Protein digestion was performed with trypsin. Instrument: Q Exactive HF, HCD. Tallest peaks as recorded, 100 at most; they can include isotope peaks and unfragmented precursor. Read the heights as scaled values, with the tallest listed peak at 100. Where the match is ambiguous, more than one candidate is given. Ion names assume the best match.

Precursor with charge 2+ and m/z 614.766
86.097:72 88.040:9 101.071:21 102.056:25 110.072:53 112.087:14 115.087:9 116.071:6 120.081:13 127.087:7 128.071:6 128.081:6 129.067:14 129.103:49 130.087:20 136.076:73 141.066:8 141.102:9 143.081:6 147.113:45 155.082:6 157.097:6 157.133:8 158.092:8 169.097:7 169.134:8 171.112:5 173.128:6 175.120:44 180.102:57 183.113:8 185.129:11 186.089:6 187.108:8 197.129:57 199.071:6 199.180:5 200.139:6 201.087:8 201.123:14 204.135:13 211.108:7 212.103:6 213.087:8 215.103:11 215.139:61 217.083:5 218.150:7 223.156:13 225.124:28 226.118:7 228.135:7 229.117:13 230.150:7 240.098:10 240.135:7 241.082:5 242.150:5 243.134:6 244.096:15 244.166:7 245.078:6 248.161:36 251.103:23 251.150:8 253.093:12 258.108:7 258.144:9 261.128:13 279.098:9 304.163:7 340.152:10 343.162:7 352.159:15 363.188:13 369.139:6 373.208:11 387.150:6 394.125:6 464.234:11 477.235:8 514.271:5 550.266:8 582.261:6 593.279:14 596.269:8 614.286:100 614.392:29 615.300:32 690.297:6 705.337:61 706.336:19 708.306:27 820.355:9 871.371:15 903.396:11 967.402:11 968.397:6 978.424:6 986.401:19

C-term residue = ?
K (lysine).

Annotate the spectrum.
y(1)+ +K = 147.11 | y(2)+ +T = 248.16 | y(3)+ +D = 363.19 | y(4)+ +T = 464.23 | y(5)+ +E = 593.28 | y(6)+ +D = 708.31 | y(7)+ +Y = 871.37 | y(8)+ +D = 986.40 | b(2)+ +EL = 243.13 | y(1)-H2O+ = 129.10 | y(1)-NH3+ = 130.09 | y(2)-H2O+ = 230.15 | y(6)-H2O+ = 690.30 | b(2)-H2O+ = 225.12 | b(3)-H2O+ = 340.15 | a(1)+ = 102.06 | a(2)+ = 215.14 | int(DYD) = 394.13 | immonium L/I = 86.10 | immonium D = 88.04 | immonium Y = 136.08

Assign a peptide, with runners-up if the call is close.
ELDYDETDTK [99%]

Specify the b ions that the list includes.
b2.

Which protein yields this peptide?
Nose resistant to fluoxetine protein 6 (nrf-6, Q09225, Caenorhabditis elegans), residues 37 to 46.